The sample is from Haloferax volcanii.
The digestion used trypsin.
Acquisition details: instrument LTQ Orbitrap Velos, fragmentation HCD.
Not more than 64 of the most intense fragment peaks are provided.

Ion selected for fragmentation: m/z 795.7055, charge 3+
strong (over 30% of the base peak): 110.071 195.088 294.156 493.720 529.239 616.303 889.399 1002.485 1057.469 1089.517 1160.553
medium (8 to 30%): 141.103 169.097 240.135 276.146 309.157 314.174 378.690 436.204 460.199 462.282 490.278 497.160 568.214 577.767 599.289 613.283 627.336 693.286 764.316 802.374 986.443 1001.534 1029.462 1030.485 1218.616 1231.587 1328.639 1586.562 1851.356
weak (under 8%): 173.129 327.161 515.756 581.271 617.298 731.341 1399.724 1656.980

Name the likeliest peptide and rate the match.
HGVPVHEDDAPAASLSADRPASAD - 99%

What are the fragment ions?
immonium H = 110.071, internal-AP-CO = 141.103, internal-AP = 169.097, b2 = 195.088, internal-APA = 240.135, b3-H2O = 276.146, b3 = 294.156, b6 2+ = 314.174, b7 2+ = 378.690, b8 2+ = 436.204, y5 = 460.199, a5 = 462.282, b5 = 490.278, b9 2+ = 493.720, internal-HEDD = 497.160, b10 2+ = 529.239, b11 2+ = 577.767, b12 2+ = 613.283, y6 = 616.303, b6 = 627.336, internal-PVHEDD = 693.286, y8 = 802.374, y9 = 889.399, b9 = 986.443, y10 = 1002.485, b10 = 1057.469, y11 = 1089.517, y12 = 1160.553, y13 = 1231.587, y14 = 1328.639